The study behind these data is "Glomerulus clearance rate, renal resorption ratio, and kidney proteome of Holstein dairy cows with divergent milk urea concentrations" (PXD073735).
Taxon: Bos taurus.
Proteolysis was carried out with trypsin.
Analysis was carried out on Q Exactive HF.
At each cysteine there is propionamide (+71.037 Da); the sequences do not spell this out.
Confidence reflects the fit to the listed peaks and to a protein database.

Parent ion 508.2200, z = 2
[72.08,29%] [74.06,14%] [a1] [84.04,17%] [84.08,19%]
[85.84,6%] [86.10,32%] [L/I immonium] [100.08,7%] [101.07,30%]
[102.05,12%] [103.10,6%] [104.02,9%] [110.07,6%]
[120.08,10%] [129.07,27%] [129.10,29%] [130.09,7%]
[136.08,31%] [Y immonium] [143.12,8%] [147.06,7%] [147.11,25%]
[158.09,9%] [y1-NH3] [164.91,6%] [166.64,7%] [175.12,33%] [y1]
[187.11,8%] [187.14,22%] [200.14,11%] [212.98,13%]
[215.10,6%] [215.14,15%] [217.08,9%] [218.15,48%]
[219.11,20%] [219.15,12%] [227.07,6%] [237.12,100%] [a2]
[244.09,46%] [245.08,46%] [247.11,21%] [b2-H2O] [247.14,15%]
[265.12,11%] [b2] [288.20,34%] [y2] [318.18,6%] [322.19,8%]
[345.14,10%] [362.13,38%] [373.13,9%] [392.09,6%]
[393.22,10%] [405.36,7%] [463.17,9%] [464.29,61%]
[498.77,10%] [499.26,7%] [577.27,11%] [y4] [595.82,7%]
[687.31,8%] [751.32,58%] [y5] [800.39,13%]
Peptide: TYCCDLR
Certainty: fairly confident
Formula: C41H66N12O14S2
Precursor mass error: -0.8 ppm
Share of listed intensity explained: 32%
Order taken from the database: T1-Y2, C4-D5